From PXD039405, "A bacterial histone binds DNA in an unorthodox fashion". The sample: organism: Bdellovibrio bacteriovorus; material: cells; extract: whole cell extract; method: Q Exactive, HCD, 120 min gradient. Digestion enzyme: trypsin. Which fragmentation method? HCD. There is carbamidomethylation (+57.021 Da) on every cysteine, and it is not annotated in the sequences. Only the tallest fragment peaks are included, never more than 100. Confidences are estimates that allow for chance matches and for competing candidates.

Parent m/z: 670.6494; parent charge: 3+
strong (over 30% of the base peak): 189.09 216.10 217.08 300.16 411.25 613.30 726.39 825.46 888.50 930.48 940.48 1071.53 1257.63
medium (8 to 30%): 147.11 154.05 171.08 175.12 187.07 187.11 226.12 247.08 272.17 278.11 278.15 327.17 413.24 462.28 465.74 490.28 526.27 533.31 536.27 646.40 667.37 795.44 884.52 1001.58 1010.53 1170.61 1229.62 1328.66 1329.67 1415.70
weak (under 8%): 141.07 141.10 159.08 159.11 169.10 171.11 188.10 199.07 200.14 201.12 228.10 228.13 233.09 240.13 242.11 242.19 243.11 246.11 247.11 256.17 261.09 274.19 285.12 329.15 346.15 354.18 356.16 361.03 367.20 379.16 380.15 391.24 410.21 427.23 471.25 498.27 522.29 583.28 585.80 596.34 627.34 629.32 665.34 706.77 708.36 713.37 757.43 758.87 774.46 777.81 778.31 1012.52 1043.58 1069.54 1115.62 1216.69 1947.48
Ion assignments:
mz,ion
175.12,y1
274.19,y2
411.25,y3
526.27,y4
613.30,y5
726.39,y6
825.46,y7
413.24,y7(2+)
940.48,y8
1071.53,y9
536.27,y9(2+)
1170.61,y10
585.80,y10(2+)
1257.63,y11
629.32,y11(2+)
1328.66,y12
1415.70,y13
708.36,y13(2+)
758.87,y14(2+)
217.08,b2
380.15,b3
199.07,b2-H2O
189.09,a2
141.07,int. SA-H2O
159.08,int. SA
159.11,int. SV-CO
169.10,int. SV-H2O
187.11,int. SV
188.10,int. NT-CO
201.12,int. LS
216.10,int. NT
228.10,int. SAS-H2O
246.11,int. SAS
247.08,int. MD
278.11,int. YN
346.15,int. VMD
379.16,int. YNT
1329.67,y12 M+1
Peptide call: SEYNTSASVMDVLSDHVR
P(correct): 99%
Mods: none; Molecular formula: C83H132N24O32S; Calculated mass: 2008.9160 Da; Share of listed intensity explained: 60%; Neutral mass: 2008.926 Da